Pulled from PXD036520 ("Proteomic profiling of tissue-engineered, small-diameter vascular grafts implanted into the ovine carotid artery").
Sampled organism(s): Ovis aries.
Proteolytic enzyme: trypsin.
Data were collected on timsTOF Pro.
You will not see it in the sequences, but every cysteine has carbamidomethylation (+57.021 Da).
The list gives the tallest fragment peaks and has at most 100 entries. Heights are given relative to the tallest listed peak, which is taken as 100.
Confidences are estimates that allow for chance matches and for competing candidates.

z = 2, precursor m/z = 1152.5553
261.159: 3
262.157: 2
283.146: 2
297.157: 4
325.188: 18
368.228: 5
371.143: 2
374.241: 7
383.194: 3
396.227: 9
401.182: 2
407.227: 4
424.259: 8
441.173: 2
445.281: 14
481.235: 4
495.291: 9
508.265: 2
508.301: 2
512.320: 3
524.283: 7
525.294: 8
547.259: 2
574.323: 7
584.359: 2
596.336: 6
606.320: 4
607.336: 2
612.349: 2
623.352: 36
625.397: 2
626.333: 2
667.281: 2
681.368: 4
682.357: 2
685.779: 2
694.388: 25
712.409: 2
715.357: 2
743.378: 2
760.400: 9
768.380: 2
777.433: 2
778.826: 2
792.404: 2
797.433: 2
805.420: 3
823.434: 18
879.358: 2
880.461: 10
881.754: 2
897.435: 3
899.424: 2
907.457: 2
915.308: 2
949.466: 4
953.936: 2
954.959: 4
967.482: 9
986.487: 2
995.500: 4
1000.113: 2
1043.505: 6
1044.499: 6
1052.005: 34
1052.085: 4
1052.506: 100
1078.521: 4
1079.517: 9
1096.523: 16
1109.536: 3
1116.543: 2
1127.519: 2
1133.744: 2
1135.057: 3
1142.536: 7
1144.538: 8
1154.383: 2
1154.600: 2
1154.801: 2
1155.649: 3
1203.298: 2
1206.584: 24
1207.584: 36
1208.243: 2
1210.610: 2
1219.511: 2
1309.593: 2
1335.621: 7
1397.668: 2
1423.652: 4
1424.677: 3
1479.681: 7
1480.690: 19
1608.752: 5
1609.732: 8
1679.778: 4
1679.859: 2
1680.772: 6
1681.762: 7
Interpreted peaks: y8 995.500; b7 899.424; b8 986.487; b10 1309.593; b11 1423.652; b12 1480.690; b13 1609.732
Leading candidate: YYQPIPHSWHNGERVHQR
Probability correct: 0.90
Runners-up: none found
Molecular formula: C104H146N34O27
Calculated monoisotopic mass: 2303.1097 Da
Source protein: SEC16 homolog B, endoplasmic reticulum export factor (SEC16B, A0AC11C4Y1)
Location: 32-49
Protein's organism: Ovis aries
Another precursor seems to contribute: AQPVQVAEGSEPDSFWEALGGK, 2+, precursor 1151.55. Ions: b3 297.157; y4 374.241; b5 524.283; y6 574.323; b6 623.352; b7 694.388; y7 760.400; b8 823.434; b10 967.482; b11 1096.523; y11 1206.584; y12 1335.621; y14 1479.681